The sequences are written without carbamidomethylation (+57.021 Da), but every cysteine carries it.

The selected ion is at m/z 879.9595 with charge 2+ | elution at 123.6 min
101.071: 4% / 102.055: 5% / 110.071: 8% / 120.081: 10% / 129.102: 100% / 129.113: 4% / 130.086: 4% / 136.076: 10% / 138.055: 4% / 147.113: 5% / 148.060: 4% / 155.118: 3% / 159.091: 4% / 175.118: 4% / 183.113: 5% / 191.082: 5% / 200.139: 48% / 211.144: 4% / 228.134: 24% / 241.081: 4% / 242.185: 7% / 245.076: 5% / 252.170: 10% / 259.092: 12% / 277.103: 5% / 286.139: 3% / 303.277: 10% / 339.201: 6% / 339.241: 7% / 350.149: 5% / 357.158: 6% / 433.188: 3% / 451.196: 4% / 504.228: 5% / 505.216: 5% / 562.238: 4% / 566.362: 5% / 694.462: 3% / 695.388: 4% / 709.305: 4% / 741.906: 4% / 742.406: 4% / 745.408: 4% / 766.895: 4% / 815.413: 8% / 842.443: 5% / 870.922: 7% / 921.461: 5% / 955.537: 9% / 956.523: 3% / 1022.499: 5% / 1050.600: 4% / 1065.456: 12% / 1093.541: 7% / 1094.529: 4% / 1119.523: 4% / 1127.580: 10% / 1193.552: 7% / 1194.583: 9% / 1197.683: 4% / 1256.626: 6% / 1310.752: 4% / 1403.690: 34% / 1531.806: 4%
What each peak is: 148.060 y1 | 277.103 y2 | 562.238 y5 | 709.305 y6 | 1065.456 y9 | 1193.552 y10 | 1403.690 y12 | 228.134 b2 | 566.362 b5 | 694.462 b6 | 1197.683 b10 | 1310.752 b11 | 741.906 b13^2 | 259.092 y2-18 | 339.201 b3-17 | 200.139 a2 | 286.139 int(LGD) | 339.241 int(LKP) | 357.158 int(PMQ) | 504.228 int(PMQF) | 695.388 int(PIKPMQ) | 101.071 Imm-Q | 102.055 Imm-E | 120.081 Imm-F | 742.406 b13^2 isotope
Match: NLKPIKPMQFLGDEE
Reliability: high
Monoisotopic mass: 1757.9022 Da
Mass error: +1.3 ppm
Matched intensity: 43%
Neutral mass: 1757.904 Da
Peptide ends: one end was not made by the enzyme
Stretches of unproven order: N1-L2, P4-I5, P7-Q9, G12-D13

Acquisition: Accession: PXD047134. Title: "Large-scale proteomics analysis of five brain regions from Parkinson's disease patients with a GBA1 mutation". Sampled organism(s): Homo sapiens. Experimental condition: material: brain tissue; clinical group: idiopathic Parkinson's disease. The sample was digested using trypsin. Spectra were acquired by HCD fragmentation; the instrument was Q Exactive HF.